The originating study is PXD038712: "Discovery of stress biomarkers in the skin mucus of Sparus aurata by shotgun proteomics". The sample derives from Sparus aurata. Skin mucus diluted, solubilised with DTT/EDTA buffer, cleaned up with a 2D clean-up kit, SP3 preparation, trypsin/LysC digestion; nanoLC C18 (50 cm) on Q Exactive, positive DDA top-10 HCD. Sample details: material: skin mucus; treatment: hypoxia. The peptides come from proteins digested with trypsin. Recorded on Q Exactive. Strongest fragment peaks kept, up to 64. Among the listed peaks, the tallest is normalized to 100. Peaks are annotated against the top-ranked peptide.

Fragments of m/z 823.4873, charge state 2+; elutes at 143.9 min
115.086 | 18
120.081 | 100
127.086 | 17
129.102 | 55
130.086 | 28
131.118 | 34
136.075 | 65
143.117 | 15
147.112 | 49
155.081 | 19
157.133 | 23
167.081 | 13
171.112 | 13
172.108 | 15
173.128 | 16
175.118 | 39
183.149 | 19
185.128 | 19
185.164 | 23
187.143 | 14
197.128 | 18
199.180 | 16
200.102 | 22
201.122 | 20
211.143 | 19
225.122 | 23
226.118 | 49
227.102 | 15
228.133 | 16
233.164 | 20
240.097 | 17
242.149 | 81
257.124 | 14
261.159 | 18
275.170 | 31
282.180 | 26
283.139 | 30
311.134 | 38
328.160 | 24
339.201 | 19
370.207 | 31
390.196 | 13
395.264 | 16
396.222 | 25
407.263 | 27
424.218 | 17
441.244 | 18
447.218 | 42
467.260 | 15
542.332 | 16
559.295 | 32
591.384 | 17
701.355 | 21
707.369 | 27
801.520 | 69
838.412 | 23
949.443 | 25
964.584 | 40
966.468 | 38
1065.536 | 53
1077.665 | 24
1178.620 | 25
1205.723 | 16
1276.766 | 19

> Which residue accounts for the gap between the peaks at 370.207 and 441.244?
A gap of 71.037 fits alanine (A), residue mass 71.037.

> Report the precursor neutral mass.
Neutral mass = 2 × (m/z − 1.00728) = 1644.960 Da.

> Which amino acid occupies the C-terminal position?
Residue: lysine (K).

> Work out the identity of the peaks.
{"y1": 147.11, "y3": 407.26, "y5": 591.38, "y7": 801.52, "y8": 964.58, "y9": 1077.67, "y10": 1205.72, "y11": 1276.77, "b2": 242.15, "b3": 370.21, "b4": 441.24, "y1-H2O": 129.10, "y1-NH3": 130.09, "b2-NH3": 225.12, "b4-NH3": 424.22, "PIA internal": 282.18, "QQA internal": 328.16, "PIAI internal": 395.26, "PIAIF internal": 542.33, "imm F": 120.08, "imm Y": 136.08}

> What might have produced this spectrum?
1. LQQAQLYPIAIFIK (almost certain)